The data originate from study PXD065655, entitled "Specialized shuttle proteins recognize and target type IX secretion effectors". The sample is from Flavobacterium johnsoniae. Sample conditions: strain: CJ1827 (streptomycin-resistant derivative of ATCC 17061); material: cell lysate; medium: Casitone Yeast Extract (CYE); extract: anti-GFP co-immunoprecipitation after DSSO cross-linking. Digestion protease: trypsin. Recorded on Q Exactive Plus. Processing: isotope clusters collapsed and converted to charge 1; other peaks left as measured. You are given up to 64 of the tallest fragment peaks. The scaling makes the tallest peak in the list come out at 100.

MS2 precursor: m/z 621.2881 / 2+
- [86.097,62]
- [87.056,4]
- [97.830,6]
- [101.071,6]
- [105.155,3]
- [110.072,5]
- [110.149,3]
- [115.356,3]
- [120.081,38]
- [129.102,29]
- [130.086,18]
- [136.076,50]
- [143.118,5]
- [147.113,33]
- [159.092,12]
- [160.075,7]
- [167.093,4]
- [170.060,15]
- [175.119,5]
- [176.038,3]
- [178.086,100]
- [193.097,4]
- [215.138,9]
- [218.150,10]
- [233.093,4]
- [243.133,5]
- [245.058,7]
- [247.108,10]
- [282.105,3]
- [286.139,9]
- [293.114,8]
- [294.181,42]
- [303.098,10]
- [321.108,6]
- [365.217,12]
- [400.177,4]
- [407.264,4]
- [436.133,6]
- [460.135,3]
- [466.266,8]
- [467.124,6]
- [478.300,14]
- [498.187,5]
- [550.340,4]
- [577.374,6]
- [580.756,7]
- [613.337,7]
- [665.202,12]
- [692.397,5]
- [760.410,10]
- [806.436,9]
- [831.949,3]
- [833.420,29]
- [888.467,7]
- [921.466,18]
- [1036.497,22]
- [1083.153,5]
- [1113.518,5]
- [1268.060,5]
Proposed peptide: [+42.0106]-YDDNDVAIFK
Confidence in the match: 85%
Competing matches: other 15%
PTMs: acetylation on the N-terminus | Elemental formula: C56H80N12O20 | Calculated mass: 1240.5612 Da | Precursor mass error: +0.4 ppm | Observed mass: 1240.562 Da
Peaks accounted for: 86.097 = immonium L/I, 87.056 = immonium N, 120.081 = immonium F, 129.102 = y1-H2O, 130.086 = y1-NH3, 136.076 = immonium Y, 147.113 = y1, 178.086 = a1, 286.139 = internal-DVA, 293.114 = a2, 294.181 = y2, 303.098 = b2-H2O, 321.108 = b2, 407.264 = y3, 436.133 = b3, 478.300 = y4, 577.374 = y5, 665.202 = b5, 692.397 = y6, 806.436 = y7, 921.466 = y8, 1036.497 = y9